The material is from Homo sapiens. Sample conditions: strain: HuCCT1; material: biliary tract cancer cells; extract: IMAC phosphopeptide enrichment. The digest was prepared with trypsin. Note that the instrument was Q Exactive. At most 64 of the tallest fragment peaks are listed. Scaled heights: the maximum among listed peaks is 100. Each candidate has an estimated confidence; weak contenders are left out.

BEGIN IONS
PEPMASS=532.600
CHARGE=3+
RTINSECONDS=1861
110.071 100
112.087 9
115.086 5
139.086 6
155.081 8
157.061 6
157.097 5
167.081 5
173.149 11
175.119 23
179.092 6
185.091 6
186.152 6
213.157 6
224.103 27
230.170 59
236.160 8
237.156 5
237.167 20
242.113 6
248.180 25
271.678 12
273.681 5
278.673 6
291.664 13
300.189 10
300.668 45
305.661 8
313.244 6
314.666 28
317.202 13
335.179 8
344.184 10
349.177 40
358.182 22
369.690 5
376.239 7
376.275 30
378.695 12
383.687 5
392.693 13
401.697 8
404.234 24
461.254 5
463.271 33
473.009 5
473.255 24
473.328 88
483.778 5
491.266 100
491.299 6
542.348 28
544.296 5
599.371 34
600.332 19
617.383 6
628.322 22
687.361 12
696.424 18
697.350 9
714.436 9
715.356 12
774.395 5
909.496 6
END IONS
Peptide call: (+229.16)-SSSHSSPGS(+79.97)PK(+229.16), probability 50% / (+229.16)-SSSHSS(+79.97)PGSPK(+229.16), probability 45%
The site of the modification is ambiguous.
Protein: Zinc finger CCHC domain-containing protein 8 (ZCCHC8, Q6NZY4); Residues: 419-429
Peak annotations (best match): {"immonium H": 110.07, "int. PG": 155.08, "int. SP-CO": 157.10, "int. SP-H2O": 167.08, "int. SP": 185.09, "int. SPG-H2O": 224.10, "whole tag": 230.17, "y2^2+": 237.17, "int. SPG": 242.11, "y3-H3PO4^2+": 271.68, "y4-H3PO4^2+": 300.19, "b4-H2O^2+": 305.66, "b4^2+": 314.67, "b1": 317.20, "y4^2+": 349.18, "b5^2+": 358.18, "a2": 376.24, "y1": 376.28, "b6-H2O^2+": 392.69, "b6^2+": 401.70, "b2": 404.23, "a3": 463.27, "b3-H2O": 473.26, "y2": 473.33, "b3": 491.27, "y3-H3PO4": 542.35, "y4-H3PO4": 599.37, "a4": 600.33, "b4": 628.32, "a5": 687.36, "y5-H3PO4": 696.42, "y4": 697.35, "b5": 715.36}